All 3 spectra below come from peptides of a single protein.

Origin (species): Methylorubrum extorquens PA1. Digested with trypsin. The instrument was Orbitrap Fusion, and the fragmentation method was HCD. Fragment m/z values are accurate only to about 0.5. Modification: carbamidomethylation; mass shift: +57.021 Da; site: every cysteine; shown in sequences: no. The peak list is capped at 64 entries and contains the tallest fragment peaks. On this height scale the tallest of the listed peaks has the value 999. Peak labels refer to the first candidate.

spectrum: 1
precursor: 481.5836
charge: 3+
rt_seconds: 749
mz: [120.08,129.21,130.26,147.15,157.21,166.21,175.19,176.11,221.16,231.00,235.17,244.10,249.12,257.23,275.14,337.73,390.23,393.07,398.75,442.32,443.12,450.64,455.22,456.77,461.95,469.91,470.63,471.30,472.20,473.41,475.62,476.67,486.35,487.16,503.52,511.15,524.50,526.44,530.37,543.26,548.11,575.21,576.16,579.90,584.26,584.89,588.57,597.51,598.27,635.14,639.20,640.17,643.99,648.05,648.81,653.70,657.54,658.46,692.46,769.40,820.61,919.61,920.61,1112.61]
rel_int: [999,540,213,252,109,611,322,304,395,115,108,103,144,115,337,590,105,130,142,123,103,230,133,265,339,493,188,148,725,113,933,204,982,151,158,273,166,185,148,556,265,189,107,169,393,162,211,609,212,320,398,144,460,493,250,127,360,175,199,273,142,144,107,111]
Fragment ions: 129.21: a1; 166.21: y2++; 175.19: y1; 337.73: y5++; 450.64: y7++; 455.22: b4-NH3; 472.20: b4; 475.62: precursor-H2O+++; 486.35: y8++; 543.26: b5; 635.14: b11++; 643.99: y11++; 769.40: b7; 1112.61: b10
Ranked matches:
1. RAEDAPETIERR [almost certain, 99%]

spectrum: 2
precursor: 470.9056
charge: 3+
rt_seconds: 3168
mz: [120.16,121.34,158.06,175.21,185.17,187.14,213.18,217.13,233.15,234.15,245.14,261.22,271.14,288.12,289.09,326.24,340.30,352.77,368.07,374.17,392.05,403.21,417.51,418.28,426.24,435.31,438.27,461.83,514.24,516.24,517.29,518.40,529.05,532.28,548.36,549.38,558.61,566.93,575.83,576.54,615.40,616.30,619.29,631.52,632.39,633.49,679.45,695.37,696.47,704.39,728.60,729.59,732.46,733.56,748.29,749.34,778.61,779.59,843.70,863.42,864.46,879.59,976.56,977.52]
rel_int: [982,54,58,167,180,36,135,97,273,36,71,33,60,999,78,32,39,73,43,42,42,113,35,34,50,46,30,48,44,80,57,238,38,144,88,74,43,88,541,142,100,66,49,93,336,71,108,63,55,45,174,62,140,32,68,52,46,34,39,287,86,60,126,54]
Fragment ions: 120.16: immonium F; 158.06: y1-NH3; 175.21: y1; 233.15: a2; 261.22: b2; 271.14: y2-NH3; 288.12: y2; 403.21: y3; 518.40: y8++; 532.28: y4 or b4; 566.93: y9-H2O++; 575.83: y9++; 632.39: y10++; 679.45: y5; 732.46: b6; 733.56: b6 isotope
Ranked matches:
1. FIDREAFEDLR [almost certain, 99%]

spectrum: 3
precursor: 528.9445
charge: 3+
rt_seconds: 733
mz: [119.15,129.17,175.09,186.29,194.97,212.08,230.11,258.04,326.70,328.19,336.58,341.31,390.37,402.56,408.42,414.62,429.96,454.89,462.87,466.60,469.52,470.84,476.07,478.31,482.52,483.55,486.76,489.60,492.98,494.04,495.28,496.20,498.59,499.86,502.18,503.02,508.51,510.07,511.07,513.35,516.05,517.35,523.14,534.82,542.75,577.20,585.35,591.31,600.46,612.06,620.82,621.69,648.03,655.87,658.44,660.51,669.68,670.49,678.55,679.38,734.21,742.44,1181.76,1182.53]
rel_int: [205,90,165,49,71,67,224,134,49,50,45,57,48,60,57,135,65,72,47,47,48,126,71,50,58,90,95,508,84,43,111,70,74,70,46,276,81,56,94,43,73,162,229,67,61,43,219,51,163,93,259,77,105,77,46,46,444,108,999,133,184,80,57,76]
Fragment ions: 175.09: y1; 212.08: b2-H2O; 230.11: b2; 258.04: y4++; 328.19: b3-NH3; 414.62: y11+++; 429.96: b8++; 470.84: y8++; 478.31: b9++; 495.28: y13+++; 517.35: b5; 523.14: precursor-H2O+++; 534.82: y9++; 585.35: y10++; 612.06: y11-H2O++; 620.82: y11++; 669.68: y12-H2O++; 678.55: y12++; 742.44: y13++
Ranked matches:
1. TQDATQGRPDIARR [almost certain, 99%]

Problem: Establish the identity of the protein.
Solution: Guanylate kinase (gmk, A0A1S1P5K1).

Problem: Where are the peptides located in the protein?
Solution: TQDATQGRPDIARR (2-15), FIDREAFEDLR (67-77), RAEDAPETIERR (150-161).

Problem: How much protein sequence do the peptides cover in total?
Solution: The sequence coverage is 37 of 223 residues, equal to 17%.